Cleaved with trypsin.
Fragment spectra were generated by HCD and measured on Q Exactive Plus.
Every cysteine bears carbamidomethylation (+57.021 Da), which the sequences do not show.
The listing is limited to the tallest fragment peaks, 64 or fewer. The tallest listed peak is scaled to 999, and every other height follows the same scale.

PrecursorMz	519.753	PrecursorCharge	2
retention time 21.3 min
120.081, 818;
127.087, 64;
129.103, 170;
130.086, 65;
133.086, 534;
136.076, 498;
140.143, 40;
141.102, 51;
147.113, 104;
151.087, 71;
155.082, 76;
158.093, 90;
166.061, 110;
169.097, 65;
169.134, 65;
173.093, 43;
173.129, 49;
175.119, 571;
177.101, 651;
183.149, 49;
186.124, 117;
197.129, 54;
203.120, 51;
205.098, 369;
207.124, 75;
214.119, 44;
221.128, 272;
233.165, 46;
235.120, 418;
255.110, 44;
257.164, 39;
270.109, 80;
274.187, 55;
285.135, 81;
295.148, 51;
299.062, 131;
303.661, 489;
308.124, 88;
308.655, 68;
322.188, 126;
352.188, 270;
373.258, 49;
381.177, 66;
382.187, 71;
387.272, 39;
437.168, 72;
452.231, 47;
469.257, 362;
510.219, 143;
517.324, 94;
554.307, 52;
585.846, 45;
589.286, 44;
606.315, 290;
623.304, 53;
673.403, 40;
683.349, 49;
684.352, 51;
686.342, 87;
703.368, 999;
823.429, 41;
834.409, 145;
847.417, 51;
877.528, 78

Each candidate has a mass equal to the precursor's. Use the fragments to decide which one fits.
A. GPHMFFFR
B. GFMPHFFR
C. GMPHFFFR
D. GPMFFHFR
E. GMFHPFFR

GFMPHFFR, option B. Number of matched b and y ions: 4 for A, 9 for B, 3 for C, 5 for D and 5 for E.

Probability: 0.99
What each peak is:
  703.368 y5
  120.081 F immonium
  177.101 a2
  175.119 y1
  303.661 y4^2
  235.120 internal PH
  205.098 b2
  469.257 y3
  606.315 y4
  352.188 y5^2
  834.409 y6
  322.188 y2
  158.093 y1-NH3
  686.342 y5-NH3
  285.135 internal HF
  207.124 internal PH-CO
  382.187 internal PHF
  295.148 y4-NH3^2
  452.231 y3-NH3
  589.286 y4-NH3